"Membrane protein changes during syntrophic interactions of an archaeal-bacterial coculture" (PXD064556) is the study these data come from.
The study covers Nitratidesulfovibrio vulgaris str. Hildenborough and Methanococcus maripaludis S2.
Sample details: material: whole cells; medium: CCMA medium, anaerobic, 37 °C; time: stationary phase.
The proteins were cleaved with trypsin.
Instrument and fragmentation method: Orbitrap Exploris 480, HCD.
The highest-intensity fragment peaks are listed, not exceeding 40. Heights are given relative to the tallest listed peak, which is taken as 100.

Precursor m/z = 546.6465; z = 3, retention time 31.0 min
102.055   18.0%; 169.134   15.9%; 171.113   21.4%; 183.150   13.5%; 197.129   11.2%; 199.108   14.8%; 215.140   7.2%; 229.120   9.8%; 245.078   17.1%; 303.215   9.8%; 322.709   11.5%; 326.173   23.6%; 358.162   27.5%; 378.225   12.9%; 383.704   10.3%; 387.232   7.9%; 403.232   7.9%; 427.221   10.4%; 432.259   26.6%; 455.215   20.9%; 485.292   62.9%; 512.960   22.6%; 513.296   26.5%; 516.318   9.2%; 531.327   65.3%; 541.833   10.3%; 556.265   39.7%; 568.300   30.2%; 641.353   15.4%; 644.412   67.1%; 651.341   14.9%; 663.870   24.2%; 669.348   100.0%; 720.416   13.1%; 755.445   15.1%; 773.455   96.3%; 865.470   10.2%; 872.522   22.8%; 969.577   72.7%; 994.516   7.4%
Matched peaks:
- y2, 303.215
- y3, 432.259
- y4, 531.327
- y5, 644.412
- y5^2, 322.709
- y6, 773.455
- y6^2, 387.232
- y7, 872.522
- y8, 969.577
- y8^2, 485.292
- y9^2, 541.833
- y11^2, 663.870
- y12^2, 720.416
- y13^3, 512.960
- b2, 199.108
- b4, 427.221
- b5, 556.265
- b6, 669.348
- b8, 865.470
- b9, 994.516
- y6-H2O, 755.445
- y6-H2O^2, 378.225
- b6-H2O, 651.341
- a2, 171.113
- a6, 641.353
- int. PV-CO, 169.134
- int. PV, 197.129
- int. ID, 229.120
- int. DE, 245.078
- int. PID, 326.173
- int. IDE, 358.162
- int. PIDE, 455.215
- int. PIDEI, 568.300
- imm(E), 102.055
- y13^3+i, 513.296
Match: TPIDEIPVEIVERK (99%)
Modifications: none | Precursor mass error: +8.6 ppm | Bonds covered: 12 of 13 | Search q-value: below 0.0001 | Protein match: S-adenosylmethionine synthase (mat, P0CW63) | Position in protein: 12-25 | Protein's organism: Methanococcus maripaludis | Observed mass: 1636.918 Da | Order not shown by the fragments: R13-K14